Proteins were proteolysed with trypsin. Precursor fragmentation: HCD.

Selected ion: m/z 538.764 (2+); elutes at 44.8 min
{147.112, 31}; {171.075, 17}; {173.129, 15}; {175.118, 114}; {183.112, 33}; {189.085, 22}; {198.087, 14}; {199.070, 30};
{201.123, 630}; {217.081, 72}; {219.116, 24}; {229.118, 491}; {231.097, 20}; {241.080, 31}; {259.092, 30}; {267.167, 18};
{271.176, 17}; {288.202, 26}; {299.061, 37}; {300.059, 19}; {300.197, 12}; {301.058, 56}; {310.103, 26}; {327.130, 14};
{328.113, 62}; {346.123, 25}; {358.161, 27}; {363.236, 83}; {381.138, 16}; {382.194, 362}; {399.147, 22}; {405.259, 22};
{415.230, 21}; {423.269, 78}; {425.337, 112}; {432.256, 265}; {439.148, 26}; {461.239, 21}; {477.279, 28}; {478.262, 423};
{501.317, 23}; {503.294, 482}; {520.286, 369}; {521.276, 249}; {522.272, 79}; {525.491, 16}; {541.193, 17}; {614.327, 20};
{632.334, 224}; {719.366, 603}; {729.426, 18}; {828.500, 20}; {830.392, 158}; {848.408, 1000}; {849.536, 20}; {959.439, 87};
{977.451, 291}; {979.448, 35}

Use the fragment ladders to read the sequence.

At charge 2+, a precursor m/z of 538.764 gives a neutral mass of 1075.513 Da.

The y ladder begins at 19.018 (water plus a proton) and is read from the C-terminus:
y1 175.118: +156.100 = R
y2 288.202: +113.084 = L/I
y4 432.256: +144.054 = maybe G + S; order not shown
y5 503.294: +71.038 = A
y6 632.334: +129.040 = E
y7 719.366: +87.032 = S
y8 848.408: +129.042 = E
y9 977.451: +129.043 = E
Delta (MH+ - last y): 99.07 = V

b series, read from the N-terminus, starting from a proton (1.007):
b2 229.118: +228.111 = maybe D + L/I, or E + V, or M + P; order not shown
b3 358.161: +129.043 = E

Sequence with mass gaps: VEESEA<gap 144.054>LR. Each L may be isoleucine.

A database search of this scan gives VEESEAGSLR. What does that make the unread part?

GS weighs 144.053, for the gap of 144.054.
Whole peptide: calculated 1075.515 Da, measured 1075.513.

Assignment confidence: 99%
Matched peaks: 848.408: y8, 201.123: a2, 719.366: y7, 229.118: b2, 503.294: y5, 977.451: y9, 432.256: y4, 632.334: y6, 830.392: y8-H2O, 175.118: y1, 959.439: y9-H2O, 217.081: internal-ES, 328.113: internal-EES-H2O, 241.080: internal-EE-H2O, 199.070: internal-ES-H2O, 259.092: internal-EE, 358.161: b3, 288.202: y2, 346.123: internal-EES, 189.085: internal-ES-CO, 415.230: y4-NH3, 614.327: y6-H2O, 231.097: internal-EE-CO, 271.176: y2-NH3